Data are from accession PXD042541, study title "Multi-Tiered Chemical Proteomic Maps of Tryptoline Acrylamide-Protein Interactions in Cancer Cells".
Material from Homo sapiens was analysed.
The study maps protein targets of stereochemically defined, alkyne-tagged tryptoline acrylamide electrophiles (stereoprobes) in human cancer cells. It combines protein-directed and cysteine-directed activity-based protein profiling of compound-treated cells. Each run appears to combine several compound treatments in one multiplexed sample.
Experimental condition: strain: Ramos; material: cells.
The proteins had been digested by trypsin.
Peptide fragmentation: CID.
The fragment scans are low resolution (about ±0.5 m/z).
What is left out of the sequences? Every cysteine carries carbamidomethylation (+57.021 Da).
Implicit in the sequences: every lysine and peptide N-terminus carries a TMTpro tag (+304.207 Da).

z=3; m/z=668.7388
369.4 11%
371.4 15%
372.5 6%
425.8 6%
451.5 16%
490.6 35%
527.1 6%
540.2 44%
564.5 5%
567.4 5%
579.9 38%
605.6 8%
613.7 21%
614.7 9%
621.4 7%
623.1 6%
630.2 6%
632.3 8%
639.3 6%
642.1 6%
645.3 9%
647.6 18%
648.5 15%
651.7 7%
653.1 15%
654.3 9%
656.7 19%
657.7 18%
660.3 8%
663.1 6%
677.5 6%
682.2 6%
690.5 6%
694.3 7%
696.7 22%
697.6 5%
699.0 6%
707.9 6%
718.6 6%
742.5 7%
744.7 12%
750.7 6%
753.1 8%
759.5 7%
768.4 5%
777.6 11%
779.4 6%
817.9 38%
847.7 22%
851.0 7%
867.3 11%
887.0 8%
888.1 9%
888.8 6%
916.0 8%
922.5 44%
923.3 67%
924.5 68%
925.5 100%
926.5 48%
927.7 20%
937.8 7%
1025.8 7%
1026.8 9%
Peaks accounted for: y3 = 371.4, y5 = 613.7, y6 = 742.5, y9 = 1025.8, b1++ = 369.4, b3++ = 490.6, b4++ = 540.2, b7++ = 696.7, b8++ = 753.1, b9++ = 817.9, b10++ = 867.3, b11++ = 916.0, y5 iso1 = 614.7
Best candidate: KIEVPSEIEVPR
Confidence in the match: high, 99%
Mods: only the fixed ones
Calculated mass: 2003.1912 Da
Share of listed intensity explained: 24%
Cleavages seen: 9 of 11
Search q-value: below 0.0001
Precursor neutral mass: 2003.195 Da
Order not fixed by the main ion series: I2-E3, P5-S6